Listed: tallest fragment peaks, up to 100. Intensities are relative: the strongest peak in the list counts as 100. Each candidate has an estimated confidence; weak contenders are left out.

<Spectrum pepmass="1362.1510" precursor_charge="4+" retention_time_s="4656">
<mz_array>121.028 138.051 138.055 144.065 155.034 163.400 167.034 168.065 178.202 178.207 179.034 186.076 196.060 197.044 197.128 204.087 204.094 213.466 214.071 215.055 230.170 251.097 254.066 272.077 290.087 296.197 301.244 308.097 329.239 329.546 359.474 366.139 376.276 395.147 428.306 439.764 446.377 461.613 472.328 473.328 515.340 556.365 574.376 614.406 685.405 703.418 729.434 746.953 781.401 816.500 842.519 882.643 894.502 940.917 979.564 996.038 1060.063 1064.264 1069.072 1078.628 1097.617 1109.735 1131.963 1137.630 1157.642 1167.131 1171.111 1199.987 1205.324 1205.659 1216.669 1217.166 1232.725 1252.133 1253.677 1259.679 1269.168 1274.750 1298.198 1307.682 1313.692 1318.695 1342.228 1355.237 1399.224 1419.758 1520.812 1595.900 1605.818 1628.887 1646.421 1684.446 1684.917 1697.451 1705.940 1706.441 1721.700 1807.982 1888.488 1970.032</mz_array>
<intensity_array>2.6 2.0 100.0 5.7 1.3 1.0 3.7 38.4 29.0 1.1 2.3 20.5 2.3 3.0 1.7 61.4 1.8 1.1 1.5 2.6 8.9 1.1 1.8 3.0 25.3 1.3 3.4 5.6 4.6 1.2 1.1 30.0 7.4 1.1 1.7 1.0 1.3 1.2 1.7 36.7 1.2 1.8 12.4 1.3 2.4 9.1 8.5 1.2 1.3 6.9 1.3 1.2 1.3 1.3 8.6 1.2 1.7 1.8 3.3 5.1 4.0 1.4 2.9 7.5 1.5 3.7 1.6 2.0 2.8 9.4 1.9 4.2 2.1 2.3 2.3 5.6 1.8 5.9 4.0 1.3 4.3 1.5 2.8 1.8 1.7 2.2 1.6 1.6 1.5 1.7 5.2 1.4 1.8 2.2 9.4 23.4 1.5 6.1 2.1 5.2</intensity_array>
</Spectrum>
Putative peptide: [TMT6plex]-VVSVDISFRPLN[Glycan:HexNAc4Hex5NeuGc2]ETFPVVYIETPK[TMT6plex] with an M+1 precursor
ID confidence: highly likely
Lower-ranked matches: none close
Elemental formula: C229[13C]8H377N37[15N]2O104 | Calculated monoisotopic mass: 5443.5620 Da | Explained intensity: 73% | Cleavages seen: 15 of 23 | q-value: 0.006 | From protein: Pregnancy zone protein (Pzp, Q61838) | Position in protein: 146-169 | Measured neutral mass: 5444.575 Da (M+1 peak) | Order not fixed by the main ion series: S7-R9, P10-F15, P16-V17
Explained peaks: {"y1": 376.276, "y2": 473.328, "y3": 574.376, "y4": 703.418, "y5": 816.500, "y6": 979.564, "y7": 1078.628, "y9": 1274.750, "b1": 329.239, "b2": 428.306, "b3": 515.340, "b4": 614.406, "b5": 729.434, "b6": 842.519, "b9": 1232.725, "y3-H2O": 556.365, "y4-H2O": 685.405, "a1": 301.244, "oxonium HexNAc fragment": 138.055, "oxonium HexNAc fragment": 144.065, "oxonium HexNAc-2H2O": 168.065, "oxonium HexNAc-H2O": 186.076, "oxonium HexNAc": 204.087, "oxonium NeuGc-H2O": 290.087, "oxonium NeuGc": 308.097, "oxonium HexHexNAc": 366.139, "Y1^3": 1137.630, "Y2^3": 1205.324, "Y1^2": 1705.940, "internal PV": 197.128, "internal PVV": 296.197, "tag ion": 230.170, "Y2^3 iso1": 1205.659, "Y1^2 iso1": 1706.441}

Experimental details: Sample: Mus musculus. Sample conditions: run type: fraction series; material: liver; genotype: Hlcs floxed; time: 24 h fasted; tmt mix: eGFP-injected control and iCre-injected Hlcs liver knockout; fraction: 10. Enzyme: trypsin. MS2 spectra: HCD, acquired on Orbitrap Fusion Lumos.